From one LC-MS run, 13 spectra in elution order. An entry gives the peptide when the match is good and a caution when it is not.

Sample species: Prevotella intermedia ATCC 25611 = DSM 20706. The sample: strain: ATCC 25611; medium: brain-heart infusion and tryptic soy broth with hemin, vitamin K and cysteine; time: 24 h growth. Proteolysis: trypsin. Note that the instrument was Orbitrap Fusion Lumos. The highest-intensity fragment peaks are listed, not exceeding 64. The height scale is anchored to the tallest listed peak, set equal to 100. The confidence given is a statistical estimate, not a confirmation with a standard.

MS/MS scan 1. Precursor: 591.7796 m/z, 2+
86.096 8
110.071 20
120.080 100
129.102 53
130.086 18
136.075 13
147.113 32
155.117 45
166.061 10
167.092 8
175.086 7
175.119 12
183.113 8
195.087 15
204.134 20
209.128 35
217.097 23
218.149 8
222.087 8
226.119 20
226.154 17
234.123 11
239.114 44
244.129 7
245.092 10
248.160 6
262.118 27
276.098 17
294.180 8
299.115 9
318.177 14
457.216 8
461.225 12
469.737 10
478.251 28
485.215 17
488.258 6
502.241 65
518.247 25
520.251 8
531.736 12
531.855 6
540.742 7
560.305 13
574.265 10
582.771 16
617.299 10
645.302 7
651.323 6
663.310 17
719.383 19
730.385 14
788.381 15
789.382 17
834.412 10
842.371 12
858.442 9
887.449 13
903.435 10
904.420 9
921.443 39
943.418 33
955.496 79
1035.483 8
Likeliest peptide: FNSDKAW[Oxidation]NGK (confidence 90%)
Annotated peaks: 120.080 -> imm(F); 129.102 -> y1-H2O; 130.086 -> y1-NH3; 147.113 -> y1; 204.134 -> y2; 234.123 -> a2; 245.092 -> b2-NH3; 262.118 -> b2; 318.177 -> y3; 461.225 -> y8++; 502.241 -> y4-H2O; 518.247 -> y9++; 520.251 -> y4; 574.265 -> b5-H2O; 582.771 -> precursor-H2O++; 645.302 -> b6-H2O; 663.310 -> b6; 719.383 -> y6; 834.412 -> y7; 903.435 -> y8-H2O; 904.420 -> y8-NH3; 921.443 -> y8; 1035.483 -> y9

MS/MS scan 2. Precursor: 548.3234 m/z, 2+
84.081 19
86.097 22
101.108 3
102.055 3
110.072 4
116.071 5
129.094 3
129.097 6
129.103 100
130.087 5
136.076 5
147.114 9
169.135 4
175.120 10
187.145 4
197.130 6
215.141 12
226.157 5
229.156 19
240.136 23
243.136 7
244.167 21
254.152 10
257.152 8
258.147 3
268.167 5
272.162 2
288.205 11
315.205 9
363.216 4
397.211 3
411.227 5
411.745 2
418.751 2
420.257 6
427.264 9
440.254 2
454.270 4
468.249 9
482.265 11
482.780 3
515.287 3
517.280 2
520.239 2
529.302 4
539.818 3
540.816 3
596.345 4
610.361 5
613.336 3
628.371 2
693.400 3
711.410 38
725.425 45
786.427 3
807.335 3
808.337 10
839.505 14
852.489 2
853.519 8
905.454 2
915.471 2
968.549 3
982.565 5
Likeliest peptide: IEKPVAE[Methyl]APK (confidence 80%) / IE[Methyl]KPVAEAPK (confidence 10%)
Annotated peaks for the leading candidate: 84.081 -> imm(K-NH3); 86.097 -> imm(L/I); 101.108 -> imm(K); 102.055 -> imm(E); 129.103 -> y1-H2O; 130.087 -> y1-NH3; 147.114 -> y1; 215.141 -> a2; 226.157 -> y2-H2O; 243.136 -> b2; 244.167 -> y2; 268.167 -> internal PVA; 315.205 -> y3; 363.216 -> y7++; 411.227 -> internal PVAE[Methyl]; 418.751 -> y8-NH3++; 427.264 -> y8++; 440.254 -> y4-H2O; 454.270 -> internal EKPV; 482.265 -> internal PVAE[Methyl]A; 482.780 -> y9-H2O++; 529.302 -> y5; 539.818 -> precursor-NH3++; 610.361 -> y6-H2O; 628.371 -> y6; 725.425 -> y7; 852.489 -> b8; 853.519 -> y8; 982.565 -> y9

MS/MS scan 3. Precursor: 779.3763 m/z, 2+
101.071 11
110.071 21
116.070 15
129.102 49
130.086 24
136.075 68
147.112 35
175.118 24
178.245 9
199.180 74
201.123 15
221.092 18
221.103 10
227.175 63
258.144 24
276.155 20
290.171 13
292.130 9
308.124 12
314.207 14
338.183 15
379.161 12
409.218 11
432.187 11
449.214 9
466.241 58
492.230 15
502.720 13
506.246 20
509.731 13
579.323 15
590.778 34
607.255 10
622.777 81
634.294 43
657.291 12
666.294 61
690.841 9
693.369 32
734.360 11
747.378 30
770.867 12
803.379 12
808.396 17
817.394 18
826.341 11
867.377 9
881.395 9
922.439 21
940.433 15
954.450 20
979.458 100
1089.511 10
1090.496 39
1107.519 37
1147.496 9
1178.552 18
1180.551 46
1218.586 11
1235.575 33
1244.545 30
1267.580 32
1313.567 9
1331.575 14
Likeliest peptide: ILSPE[Methyl]HM[Oxidation]LDSEEK (confidence 45%) / ILSPEHM[Oxidation]LDSE[Methyl]EK (confidence 25%) / ILSPEHM[Oxidation]LD[Methyl]SEEK (confidence 5%) / something else (confidence 25%)
Annotated peaks for the leading candidate: 110.071 -> imm(H); 129.102 -> y1-H2O; 130.086 -> y1-NH3; 147.112 -> y1; 199.180 -> a2; 227.175 -> b2; 258.144 -> y2-H2O; 276.155 -> y2; 314.207 -> b3; 492.230 -> y4; 502.720 -> y8++; 590.778 -> y10-CH4SO++; 607.255 -> y5; 622.777 -> y10++; 634.294 -> y11-CH4SO++; 657.291 -> y11-H2O++; 666.294 -> y11++; 747.378 -> precursor-CH4SO++; 770.867 -> precursor-NH3++; 803.379 -> y7-CH4SO; 867.377 -> y7; 940.433 -> y8-CH4SO; 1147.496 -> y9; 1180.551 -> y10-CH4SO; 1244.545 -> y10; 1267.580 -> y11-CH4SO; 1313.567 -> y11-H2O; 1331.575 -> y11

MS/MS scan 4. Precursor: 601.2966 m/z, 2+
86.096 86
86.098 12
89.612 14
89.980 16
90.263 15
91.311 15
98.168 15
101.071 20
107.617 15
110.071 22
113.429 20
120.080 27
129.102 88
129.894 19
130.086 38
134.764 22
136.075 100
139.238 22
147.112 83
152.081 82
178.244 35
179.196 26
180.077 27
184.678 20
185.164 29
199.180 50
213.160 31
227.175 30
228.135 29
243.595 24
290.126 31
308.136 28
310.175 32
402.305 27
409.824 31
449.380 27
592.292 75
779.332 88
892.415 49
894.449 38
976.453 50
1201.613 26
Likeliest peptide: [Acetyl]-HQDELNLYK (confidence 85%) / something else (confidence 15%)
Annotated peaks: 86.096 -> imm(L/I); 101.071 -> imm(Q); 110.071 -> imm(H); 129.102 -> y1-H2O; 130.086 -> y1-NH3; 136.075 -> imm(Y); 147.112 -> y1; 152.081 -> a1; 180.077 -> b1; 228.135 -> internal LN; 290.126 -> b2-H2O; 308.136 -> b2; 310.175 -> y2; 592.292 -> precursor-H2O++; 779.332 -> b6; 892.415 -> b7; 894.449 -> y7

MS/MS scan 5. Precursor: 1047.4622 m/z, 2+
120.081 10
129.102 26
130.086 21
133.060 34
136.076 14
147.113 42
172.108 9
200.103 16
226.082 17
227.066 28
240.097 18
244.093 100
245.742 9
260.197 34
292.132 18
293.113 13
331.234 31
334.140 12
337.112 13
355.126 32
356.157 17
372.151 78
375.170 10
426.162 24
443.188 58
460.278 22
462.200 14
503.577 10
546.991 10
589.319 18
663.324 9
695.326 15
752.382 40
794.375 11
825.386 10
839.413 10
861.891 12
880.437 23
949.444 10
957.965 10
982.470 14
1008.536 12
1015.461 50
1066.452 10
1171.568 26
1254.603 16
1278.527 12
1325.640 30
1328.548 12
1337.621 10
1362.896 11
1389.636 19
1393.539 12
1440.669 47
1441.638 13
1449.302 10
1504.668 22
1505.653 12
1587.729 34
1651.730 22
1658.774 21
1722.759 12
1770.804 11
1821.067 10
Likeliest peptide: DQQAFDAM[Oxidation]M[Dioxidation]KQYEEALK (confidence 90%)
Annotated peaks: 120.081 -> imm(F); 129.102 -> y1-H2O; 130.086 -> y1-NH3; 136.076 -> imm(Y); 147.113 -> y1; 172.108 -> internal QA-CO; 200.103 -> internal QA; 226.082 -> b2-H2O; 227.066 -> b2-NH3; 244.093 -> b2; 260.197 -> y2; 292.132 -> internal M[Dioxidation]K; 293.113 -> internal YE; 331.234 -> y3; 334.140 -> internal AFD; 355.126 -> b3-NH3; 372.151 -> b3; 426.162 -> b4-NH3; 443.188 -> b4; 460.278 -> y4; 462.200 -> internal QAFD; 589.319 -> y5; 663.324 -> y11-CH4SO++; 695.326 -> y11++; 752.382 -> y6; 861.891 -> y14++; 880.437 -> y7; 1008.536 -> y8; 1015.461 -> precursor-CH4SO++; 1171.568 -> y9; 1254.603 -> y10-CH4SO; 1325.640 -> y11-CH4SO; 1389.636 -> y11; 1440.669 -> y12-CH4SO; 1504.668 -> y12; 1587.729 -> y13-CH4SO; 1651.730 -> y13; 1658.774 -> y14-CH4SO; 1722.759 -> y14

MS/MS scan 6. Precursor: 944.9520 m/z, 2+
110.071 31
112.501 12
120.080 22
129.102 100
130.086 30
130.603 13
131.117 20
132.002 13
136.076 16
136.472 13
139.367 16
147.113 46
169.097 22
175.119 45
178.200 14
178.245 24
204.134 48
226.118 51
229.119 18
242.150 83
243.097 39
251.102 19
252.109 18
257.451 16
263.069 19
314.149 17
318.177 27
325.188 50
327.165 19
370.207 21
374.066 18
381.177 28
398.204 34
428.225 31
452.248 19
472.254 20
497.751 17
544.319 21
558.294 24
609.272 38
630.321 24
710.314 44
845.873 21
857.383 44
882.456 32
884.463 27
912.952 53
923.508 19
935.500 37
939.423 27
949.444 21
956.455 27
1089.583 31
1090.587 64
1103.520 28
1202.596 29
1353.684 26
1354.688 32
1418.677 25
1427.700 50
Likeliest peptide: KM[Oxidation]DAPQVFVFTM[Dioxidation]QNGK (confidence 90%)
Annotated peaks: 120.080 -> imm(F); 129.102 -> y1-H2O; 130.086 -> y1-NH3; 147.113 -> y1; 204.134 -> y2; 318.177 -> y3; 325.188 -> internal PQV; 327.165 -> b3-CH4SO; 398.204 -> b4-CH4SO; 428.225 -> y4-H2O; 472.254 -> internal PQVF; 609.272 -> y5; 710.314 -> y6; 857.383 -> y7; 912.952 -> precursor-CH4SO++; 939.423 -> y8-NH3; 956.455 -> y8; 1103.520 -> y9; 1202.596 -> y10; 1427.700 -> y12

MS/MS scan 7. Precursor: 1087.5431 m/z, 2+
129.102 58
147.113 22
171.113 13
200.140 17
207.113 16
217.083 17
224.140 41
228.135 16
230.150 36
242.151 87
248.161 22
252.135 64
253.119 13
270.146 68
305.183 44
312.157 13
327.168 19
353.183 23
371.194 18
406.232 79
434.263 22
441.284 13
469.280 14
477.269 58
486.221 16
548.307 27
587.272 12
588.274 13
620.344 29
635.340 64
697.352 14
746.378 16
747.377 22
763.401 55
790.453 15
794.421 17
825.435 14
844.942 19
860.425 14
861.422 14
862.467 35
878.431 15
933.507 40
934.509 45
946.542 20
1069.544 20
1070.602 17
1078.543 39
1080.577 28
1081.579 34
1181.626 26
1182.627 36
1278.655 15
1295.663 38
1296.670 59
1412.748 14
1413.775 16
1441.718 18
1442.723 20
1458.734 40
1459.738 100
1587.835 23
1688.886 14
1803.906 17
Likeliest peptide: NLTDTK[Carbamyl]YNTFAVQSAATGTK (confidence 70%) / [Carbamyl]-NLTDTKYNTFAVQSAATGTK (confidence 5%) / something else (confidence 25%)
Annotated peaks for the leading candidate: 129.102 -> y1-H2O; 147.113 -> y1; 171.113 -> internal AV; 200.140 -> a2; 217.083 -> internal TD; 228.135 -> b2; 230.150 -> y2-H2O; 248.161 -> y2; 305.183 -> y3; 312.157 -> b3-NH3; 406.232 -> y4; 477.269 -> y5; 548.307 -> y6; 635.340 -> y7; 697.352 -> b12-H2O++; 746.378 -> y8-NH3; 763.401 -> y8; 861.422 -> b7-H2O; 862.467 -> y9; 933.507 -> y10; 934.509 -> y10 13C; 1078.543 -> precursor-H2O++; 1080.577 -> y11; 1081.579 -> y11 13C; 1181.626 -> y12; 1182.627 -> y12 13C; 1278.655 -> y13-NH3; 1295.663 -> y13; 1296.670 -> y13 13C; 1441.718 -> y14-NH3; 1442.723 -> y14-NH3 13C; 1458.734 -> y14

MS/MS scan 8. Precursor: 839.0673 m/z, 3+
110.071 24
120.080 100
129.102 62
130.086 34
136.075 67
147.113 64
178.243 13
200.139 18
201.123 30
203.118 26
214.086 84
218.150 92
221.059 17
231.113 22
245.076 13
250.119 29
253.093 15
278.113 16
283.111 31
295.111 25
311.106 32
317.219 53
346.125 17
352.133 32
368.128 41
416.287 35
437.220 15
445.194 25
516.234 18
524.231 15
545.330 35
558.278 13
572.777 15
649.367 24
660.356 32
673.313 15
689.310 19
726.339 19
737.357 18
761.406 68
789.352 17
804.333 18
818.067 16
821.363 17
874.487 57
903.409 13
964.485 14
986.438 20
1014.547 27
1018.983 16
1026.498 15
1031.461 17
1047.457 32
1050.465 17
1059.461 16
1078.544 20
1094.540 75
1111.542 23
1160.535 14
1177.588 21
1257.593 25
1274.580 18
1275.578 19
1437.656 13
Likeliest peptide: FM[Oxidation]GLAHDKDINYGM[Dioxidation]LTDEVVAK (confidence 85%) / something else (confidence 15%)
Annotated peaks: 110.071 -> imm(H); 120.080 -> imm(F); 129.102 -> y1-H2O; 130.086 -> y1-NH3; 136.075 -> imm(Y); 147.113 -> y1; 200.139 -> y2-H2O; 201.123 -> y2-NH3; 218.150 -> y2; 221.059 -> internal GM[Dioxidation]; 231.113 -> b2-CH4SO; 245.076 -> internal DE; 250.119 -> internal NY-CO; 253.093 -> internal HD; 278.113 -> internal NY; 295.111 -> b2; 317.219 -> y3; 346.125 -> internal TDE; 352.133 -> b3; 416.287 -> y4; 445.194 -> internal TDEV; 516.234 -> b9++; 545.330 -> y5; 572.777 -> b10++; 660.356 -> y6; 673.313 -> b6; 761.406 -> y7; 821.363 -> b14++; 874.487 -> y8; 1031.461 -> b9; 1050.465 -> b18++; 1094.540 -> y10; 1257.593 -> y11

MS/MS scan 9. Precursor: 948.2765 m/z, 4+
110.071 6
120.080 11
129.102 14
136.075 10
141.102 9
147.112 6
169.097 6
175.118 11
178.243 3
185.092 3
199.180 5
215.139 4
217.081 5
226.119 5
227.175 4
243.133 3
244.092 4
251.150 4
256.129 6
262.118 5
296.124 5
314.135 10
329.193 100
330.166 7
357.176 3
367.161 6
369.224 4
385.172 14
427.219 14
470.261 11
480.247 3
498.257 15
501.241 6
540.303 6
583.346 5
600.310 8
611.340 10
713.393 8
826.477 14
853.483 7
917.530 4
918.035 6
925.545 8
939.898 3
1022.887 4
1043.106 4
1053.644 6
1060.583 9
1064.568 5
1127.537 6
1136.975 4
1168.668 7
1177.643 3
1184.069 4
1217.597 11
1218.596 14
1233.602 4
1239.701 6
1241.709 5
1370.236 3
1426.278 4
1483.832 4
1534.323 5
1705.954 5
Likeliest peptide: APSELIINEDGGIFHLHLKPQQLADKVILVGDPGR (confidence 90%)
Annotated peaks: 110.071 -> imm(H); 120.080 -> imm(F); 141.102 -> a2; 169.097 -> b2; 175.118 -> y1; 185.092 -> internal PS; 199.180 -> internal LI-CO; 215.139 -> internal EL-CO; 217.081 -> internal SE; 226.119 -> internal PQ; 227.175 -> internal LI; 243.133 -> internal EL; 244.092 -> internal NE; 251.150 -> internal HL; 256.129 -> b3; 296.124 -> internal PSE-H2O; 314.135 -> internal PSE; 329.193 -> y3; 330.166 -> internal SEL; 357.176 -> a4; 367.161 -> b4-H2O; 385.172 -> b4; 427.219 -> internal PSEL; 470.261 -> a5; 480.247 -> b5-H2O; 498.257 -> b5; 501.241 -> y5; 540.303 -> internal PSELI; 583.346 -> a6; 600.310 -> y6; 611.340 -> b6; 713.393 -> y7; 826.477 -> y8; 853.483 -> y16++; 917.530 -> y17++; 918.035 -> y17++ 13C; 925.545 -> y9; 1022.887 -> y28+++; 1053.644 -> y10; 1060.583 -> y29+++; 1168.668 -> y11; 1239.701 -> y12; 1705.954 -> y16

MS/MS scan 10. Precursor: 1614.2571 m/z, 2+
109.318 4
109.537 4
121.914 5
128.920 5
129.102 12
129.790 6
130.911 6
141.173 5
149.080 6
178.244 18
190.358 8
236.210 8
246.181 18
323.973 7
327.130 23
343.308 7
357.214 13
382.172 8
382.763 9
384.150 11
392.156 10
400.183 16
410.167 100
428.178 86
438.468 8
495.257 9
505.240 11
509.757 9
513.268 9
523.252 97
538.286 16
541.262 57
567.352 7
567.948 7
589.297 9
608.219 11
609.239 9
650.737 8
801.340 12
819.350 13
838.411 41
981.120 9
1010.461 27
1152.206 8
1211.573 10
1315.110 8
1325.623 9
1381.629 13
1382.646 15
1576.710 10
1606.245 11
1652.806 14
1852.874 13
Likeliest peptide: [Delta:H(2)C(2)]-EGNTIYDAEEVKAEGTLGNSIGDNWYEVK (confidence 40%) / something else (confidence 60%)
Annotated peaks: 129.102 -> y1-H2O; 246.181 -> y2; 327.130 -> b3; 357.214 -> y3-H2O; 400.183 -> a4; 410.167 -> b4-H2O; 428.178 -> b4; 513.268 -> a5; 523.252 -> b5-H2O; 538.286 -> y4; 541.262 -> b5; 801.340 -> b7-H2O; 819.350 -> b7; 838.411 -> y6; 1010.461 -> y8; 1381.629 -> y12; 1652.806 -> y15; 1852.874 -> y17

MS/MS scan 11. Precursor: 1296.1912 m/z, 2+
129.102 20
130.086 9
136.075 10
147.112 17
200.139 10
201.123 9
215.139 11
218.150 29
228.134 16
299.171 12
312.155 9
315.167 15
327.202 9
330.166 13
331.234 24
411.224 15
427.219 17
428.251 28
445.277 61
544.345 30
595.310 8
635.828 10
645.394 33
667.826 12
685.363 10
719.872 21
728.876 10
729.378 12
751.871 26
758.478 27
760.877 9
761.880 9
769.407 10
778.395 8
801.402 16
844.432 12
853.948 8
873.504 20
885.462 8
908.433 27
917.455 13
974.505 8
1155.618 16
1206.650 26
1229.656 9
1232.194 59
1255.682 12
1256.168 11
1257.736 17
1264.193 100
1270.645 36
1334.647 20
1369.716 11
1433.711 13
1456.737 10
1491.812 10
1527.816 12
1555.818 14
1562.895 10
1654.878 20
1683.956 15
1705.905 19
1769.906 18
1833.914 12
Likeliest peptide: NVLTDWVVISKGASGINSAATDTAAK selected as M+2 (confidence 55%) / something else (confidence 45%)
Annotated peaks: 129.102 -> y1-H2O; 130.086 -> y1-NH3; 147.112 -> y1; 200.139 -> y2-H2O; 201.123 -> y2-NH3; 218.150 -> y2; 327.202 -> b3; 411.224 -> b4-NH3; 428.251 -> b4; 667.826 -> y15++; 1229.656 -> y25-NH3++; 1255.682 -> b11; 1334.647 -> y15; 1527.816 -> b15

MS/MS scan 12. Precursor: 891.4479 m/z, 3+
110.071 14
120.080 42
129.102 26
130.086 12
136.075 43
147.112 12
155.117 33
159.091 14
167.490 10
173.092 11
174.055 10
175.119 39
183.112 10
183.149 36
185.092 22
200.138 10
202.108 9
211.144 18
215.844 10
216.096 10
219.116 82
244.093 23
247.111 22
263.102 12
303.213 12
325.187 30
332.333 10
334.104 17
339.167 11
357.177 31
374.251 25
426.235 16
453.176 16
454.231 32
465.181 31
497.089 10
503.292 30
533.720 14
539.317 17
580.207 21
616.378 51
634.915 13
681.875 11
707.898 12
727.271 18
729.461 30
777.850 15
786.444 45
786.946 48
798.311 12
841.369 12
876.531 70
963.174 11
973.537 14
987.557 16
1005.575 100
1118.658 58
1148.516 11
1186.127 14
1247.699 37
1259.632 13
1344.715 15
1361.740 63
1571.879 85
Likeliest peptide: M[Oxidation]VW[Dioxidation]DFATTTPINEIEFILEAKR (confidence 90%)
Annotated peaks: 120.080 -> imm(F); 159.091 -> imm(W); 173.092 -> internal AT; 175.119 -> y1; 183.112 -> b2-CH4SO; 183.149 -> internal PI-CO; 200.138 -> internal AK; 211.144 -> internal PI; 216.096 -> internal NE-CO; 219.116 -> a2; 244.093 -> internal NE; 247.111 -> b2; 263.102 -> internal DF; 303.213 -> y2; 325.187 -> internal PIN; 334.104 -> internal W[Dioxidation]D; 339.167 -> internal INE-H2O; 357.177 -> internal INE; 374.251 -> y3; 426.235 -> internal TPIN; 454.231 -> internal PINE; 465.181 -> b3; 503.292 -> y4; 580.207 -> b4; 616.378 -> y5; 727.271 -> b5; 729.461 -> y6; 786.444 -> y13++; 786.946 -> y13++ 13C; 798.311 -> b6; 876.531 -> y7; 973.537 -> y17++; 987.557 -> y8-H2O; 1005.575 -> y8; 1118.658 -> y9; 1247.699 -> y10; 1344.715 -> y11-NH3; 1361.740 -> y11; 1571.879 -> y13

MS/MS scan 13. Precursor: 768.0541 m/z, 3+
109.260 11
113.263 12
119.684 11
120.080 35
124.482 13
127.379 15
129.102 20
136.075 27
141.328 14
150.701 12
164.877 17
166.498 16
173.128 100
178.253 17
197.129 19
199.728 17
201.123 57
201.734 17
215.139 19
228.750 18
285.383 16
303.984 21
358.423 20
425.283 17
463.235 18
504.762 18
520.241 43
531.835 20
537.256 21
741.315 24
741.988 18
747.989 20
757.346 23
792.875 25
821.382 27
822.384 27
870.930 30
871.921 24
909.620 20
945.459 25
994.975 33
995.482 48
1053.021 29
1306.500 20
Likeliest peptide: TVITFVGAPDVVLEAAFQC[Carbamidomethyl]VK, carrying a calcium ion in place of two protons (+37.947 Da) at an undetermined site (confidence 40%) / something else (confidence 60%)
Annotated peaks: 120.080 -> imm(F); 129.102 -> y1-H2O; 173.128 -> a2; 201.123 -> b2; 757.346 -> y13++; 792.875 -> y14++; 821.382 -> y15++; 994.975 -> y18++; 995.482 -> y18++ 13C